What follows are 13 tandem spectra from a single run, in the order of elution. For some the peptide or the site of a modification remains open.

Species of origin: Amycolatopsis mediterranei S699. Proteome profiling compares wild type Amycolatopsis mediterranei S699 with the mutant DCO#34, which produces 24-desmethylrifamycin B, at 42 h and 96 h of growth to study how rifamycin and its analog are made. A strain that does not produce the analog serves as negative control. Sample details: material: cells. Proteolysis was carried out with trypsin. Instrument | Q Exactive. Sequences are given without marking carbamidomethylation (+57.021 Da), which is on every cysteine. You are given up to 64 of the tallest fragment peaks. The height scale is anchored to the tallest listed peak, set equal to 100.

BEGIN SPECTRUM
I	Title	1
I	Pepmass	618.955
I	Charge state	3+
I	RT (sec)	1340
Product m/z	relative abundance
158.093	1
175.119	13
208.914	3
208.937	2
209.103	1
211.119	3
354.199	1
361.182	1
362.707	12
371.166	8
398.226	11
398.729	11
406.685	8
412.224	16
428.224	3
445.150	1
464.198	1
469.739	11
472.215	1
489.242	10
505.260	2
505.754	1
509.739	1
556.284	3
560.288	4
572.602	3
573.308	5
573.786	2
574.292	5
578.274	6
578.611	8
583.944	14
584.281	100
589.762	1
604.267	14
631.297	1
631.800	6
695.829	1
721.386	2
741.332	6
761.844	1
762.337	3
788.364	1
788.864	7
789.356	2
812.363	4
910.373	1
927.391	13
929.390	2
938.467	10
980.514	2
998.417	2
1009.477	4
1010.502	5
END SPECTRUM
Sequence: unknown
Observed mass: 1853.843 Da

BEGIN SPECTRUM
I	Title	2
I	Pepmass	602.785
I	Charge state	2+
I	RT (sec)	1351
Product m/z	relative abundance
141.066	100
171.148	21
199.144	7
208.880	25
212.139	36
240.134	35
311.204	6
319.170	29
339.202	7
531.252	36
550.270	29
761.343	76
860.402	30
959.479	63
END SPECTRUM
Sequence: none found
Observed mass: 1203.555 Da

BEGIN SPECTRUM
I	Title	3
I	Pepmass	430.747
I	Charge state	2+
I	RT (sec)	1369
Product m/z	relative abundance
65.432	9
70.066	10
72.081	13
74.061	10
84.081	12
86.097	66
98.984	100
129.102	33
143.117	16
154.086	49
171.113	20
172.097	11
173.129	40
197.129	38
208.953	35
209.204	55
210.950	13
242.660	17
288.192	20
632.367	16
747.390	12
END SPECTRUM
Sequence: no confident match
Observed mass: 859.479 Da

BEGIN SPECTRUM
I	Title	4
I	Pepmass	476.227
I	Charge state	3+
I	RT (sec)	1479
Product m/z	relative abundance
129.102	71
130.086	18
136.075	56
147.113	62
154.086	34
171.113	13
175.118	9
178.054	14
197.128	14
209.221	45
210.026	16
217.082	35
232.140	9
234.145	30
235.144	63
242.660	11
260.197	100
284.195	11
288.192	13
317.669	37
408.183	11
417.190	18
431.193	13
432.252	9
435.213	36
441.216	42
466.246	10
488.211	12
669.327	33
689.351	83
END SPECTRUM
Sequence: not identified
Observed mass: 1425.659 Da

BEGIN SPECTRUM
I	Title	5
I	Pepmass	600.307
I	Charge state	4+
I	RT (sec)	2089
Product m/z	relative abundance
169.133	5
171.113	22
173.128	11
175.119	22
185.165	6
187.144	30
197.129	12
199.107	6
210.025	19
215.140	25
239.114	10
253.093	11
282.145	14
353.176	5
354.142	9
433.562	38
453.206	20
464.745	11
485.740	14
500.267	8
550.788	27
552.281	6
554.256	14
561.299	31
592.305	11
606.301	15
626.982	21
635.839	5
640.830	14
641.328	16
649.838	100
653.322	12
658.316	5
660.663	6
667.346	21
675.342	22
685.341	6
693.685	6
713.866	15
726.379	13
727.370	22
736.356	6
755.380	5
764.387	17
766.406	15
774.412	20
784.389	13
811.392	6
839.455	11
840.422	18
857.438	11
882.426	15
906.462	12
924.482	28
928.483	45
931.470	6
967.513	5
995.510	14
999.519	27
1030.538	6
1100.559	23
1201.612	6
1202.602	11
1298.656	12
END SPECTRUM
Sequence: not identified
Observed mass: 2397.199 Da

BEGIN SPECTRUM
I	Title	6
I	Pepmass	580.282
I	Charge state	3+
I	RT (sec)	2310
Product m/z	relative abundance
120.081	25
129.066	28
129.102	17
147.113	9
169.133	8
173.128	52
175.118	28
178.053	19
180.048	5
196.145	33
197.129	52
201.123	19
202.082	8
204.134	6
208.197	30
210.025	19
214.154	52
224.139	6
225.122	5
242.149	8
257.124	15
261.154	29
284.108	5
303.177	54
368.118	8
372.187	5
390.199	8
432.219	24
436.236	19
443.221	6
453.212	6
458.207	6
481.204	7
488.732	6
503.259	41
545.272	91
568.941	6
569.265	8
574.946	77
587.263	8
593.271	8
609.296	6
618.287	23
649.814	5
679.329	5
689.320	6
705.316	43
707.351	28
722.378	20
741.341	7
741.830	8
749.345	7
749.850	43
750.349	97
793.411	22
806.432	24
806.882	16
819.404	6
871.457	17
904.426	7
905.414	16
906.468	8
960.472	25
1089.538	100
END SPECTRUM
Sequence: no reliable match
Observed mass: 1737.824 Da

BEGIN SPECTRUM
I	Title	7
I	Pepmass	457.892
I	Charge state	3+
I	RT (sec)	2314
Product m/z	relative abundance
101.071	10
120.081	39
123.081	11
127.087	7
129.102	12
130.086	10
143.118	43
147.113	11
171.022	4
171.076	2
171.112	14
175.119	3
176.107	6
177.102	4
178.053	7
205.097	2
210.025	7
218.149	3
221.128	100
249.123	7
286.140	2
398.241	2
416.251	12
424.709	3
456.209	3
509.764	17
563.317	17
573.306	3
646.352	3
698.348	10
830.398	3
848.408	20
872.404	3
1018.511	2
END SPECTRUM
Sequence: unassigned
Observed mass: 1370.654 Da

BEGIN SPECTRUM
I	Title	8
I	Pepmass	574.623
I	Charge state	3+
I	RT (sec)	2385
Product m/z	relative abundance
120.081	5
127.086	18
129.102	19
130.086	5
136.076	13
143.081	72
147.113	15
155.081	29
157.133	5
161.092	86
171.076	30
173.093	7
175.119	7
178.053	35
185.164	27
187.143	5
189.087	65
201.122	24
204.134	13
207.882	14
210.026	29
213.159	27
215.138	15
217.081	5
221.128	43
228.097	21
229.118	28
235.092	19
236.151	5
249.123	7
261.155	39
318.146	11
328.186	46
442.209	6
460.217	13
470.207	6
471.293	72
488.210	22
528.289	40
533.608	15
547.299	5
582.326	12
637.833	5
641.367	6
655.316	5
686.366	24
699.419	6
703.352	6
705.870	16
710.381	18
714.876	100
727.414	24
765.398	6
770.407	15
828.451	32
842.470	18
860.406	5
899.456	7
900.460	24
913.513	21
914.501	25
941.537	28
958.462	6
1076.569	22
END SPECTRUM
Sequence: no confident match
Observed mass: 1720.847 Da

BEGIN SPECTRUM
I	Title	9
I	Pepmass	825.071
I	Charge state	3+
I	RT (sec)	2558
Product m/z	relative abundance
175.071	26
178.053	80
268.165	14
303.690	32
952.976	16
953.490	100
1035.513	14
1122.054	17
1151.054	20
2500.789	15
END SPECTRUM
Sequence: ATTVAHDTRDAELGELATALM(ox)DR
ID confidence: 55%
Alternative assignments: none found
Observed mass: 2472.191 Da
Explained peaks: 953.490 is b9; 1151.054 is y21++; 1035.513 is y9

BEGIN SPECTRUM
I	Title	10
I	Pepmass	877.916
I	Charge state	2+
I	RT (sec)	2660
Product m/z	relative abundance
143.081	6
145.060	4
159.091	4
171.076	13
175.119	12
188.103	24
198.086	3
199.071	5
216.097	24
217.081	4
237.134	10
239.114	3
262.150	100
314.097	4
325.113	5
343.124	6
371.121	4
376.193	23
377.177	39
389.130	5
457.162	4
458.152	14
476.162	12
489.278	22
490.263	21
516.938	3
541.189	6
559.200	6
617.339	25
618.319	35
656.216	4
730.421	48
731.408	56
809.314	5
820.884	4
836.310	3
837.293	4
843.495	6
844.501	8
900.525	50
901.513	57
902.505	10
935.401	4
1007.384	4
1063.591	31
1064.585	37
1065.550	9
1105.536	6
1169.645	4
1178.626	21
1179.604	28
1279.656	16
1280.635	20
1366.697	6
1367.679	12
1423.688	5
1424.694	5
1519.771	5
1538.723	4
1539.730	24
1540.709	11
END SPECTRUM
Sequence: unknown
Observed mass: 1753.817 Da
Seems to contain ions of: NTDGSTDYGILQINSR, charge 2, m/z 877.42; its peaks: 175.119 is y1; 216.097 is b2; 262.150 is y2; 376.193 is y3; 489.278 is y4; 617.339 is y5; 730.421 is y6; 900.525 is y8; 1063.591 is y9; 1279.656 is y11; 1366.697 is y12

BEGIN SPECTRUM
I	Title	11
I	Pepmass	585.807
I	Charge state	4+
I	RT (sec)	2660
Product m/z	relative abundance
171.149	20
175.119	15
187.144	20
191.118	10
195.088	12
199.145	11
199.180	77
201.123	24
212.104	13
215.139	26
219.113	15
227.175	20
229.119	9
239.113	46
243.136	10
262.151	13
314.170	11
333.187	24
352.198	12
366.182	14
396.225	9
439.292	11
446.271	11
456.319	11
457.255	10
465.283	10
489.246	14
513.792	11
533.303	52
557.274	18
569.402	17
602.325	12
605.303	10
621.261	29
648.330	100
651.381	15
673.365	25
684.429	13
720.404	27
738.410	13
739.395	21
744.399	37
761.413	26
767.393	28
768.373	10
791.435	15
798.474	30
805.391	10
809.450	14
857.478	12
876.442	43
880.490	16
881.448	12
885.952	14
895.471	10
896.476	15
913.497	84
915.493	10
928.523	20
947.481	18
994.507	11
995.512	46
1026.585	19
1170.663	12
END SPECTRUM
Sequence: no peptide assigned
Observed mass: 2339.199 Da
Seems to contain ions of: VHLSTLSAADIDSLASR, charge 3, m/z 585.98; its peaks: 175.119 is y1; 262.151 is y2; 333.187 is y3; 446.271 is y4; 533.303 is y5; 648.330 is y6; 651.381 is b6; 738.410 is b7; 761.413 is y7; 809.450 is b8; 876.442 is y8; 880.490 is b9; 947.481 is y9; 995.512 is b10

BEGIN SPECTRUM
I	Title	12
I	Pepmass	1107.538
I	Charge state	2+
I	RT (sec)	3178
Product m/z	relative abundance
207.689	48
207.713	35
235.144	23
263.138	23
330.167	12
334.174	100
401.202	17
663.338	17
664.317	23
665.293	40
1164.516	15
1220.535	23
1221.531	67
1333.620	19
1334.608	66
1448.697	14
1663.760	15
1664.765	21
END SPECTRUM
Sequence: unassigned
Observed mass: 2213.061 Da

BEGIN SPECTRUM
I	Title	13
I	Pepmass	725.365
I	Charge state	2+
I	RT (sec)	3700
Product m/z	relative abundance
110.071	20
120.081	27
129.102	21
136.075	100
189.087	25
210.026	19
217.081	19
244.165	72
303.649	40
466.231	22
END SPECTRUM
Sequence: DTYGEWVELLPK
ID confidence: 60%
Alternative assignments: none found
Observed mass: 1448.715 Da
Explained peaks: 136.075 is imm. Y; 244.165 is y2; 189.087 is a2; 129.102 is y1-H2O; 217.081 is b2